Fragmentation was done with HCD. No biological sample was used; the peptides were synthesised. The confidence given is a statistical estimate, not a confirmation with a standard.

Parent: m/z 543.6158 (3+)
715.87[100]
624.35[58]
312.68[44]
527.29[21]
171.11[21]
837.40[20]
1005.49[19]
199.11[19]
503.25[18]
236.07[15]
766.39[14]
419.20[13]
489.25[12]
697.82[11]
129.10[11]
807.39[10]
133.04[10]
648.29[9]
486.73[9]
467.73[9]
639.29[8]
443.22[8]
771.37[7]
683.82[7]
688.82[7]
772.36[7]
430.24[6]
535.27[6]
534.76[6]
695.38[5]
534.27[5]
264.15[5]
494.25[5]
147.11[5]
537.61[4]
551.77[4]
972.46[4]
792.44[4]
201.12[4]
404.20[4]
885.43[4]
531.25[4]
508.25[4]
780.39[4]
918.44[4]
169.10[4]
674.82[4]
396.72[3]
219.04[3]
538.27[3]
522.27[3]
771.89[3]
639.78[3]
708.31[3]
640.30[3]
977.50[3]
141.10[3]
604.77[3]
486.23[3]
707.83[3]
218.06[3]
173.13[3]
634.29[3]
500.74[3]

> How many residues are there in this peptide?
Length: 16 residues.

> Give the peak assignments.
| m/z | ion |
|---|---|
| 430.24 | y4 |
| 527.29 | y5 +P |
| 264.15 | y5²⁺ |
| 624.35 | y6 +P |
| 312.68 | y6²⁺ |
| 695.38 | y7 +A |
| 792.44 | y8 +P |
| 396.72 | y8²⁺ |
| 715.87 | y14²⁺ |
| 766.39 | y15²⁺ +T |
| 199.11 | b2 +PT |
| 780.39 | b7 |
| 837.40 | b8 +G |
| 419.20 | b8²⁺ |
| 467.73 | b9²⁺ +P |
| 1005.49 | b10 +A |
| 503.25 | b10²⁺ |
| 551.77 | b11²⁺ +P |
| 494.25 | b10-H2O²⁺ |
| 171.11 | a2 |
| 977.50 | a10 |
| 141.10 | int(PA-CO) |
| 169.10 | int(PA) |
| 133.04 | imm C(cam) |

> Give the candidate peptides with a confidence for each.
PTPRPC[Carbamidomethyl]AGPAPPPASR (99%)

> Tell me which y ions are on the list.
y4, y5, y6, y7, y8, y14 and y15.

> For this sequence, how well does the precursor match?
Theoretical m/z 543.6157; mass error +0.2 ppm.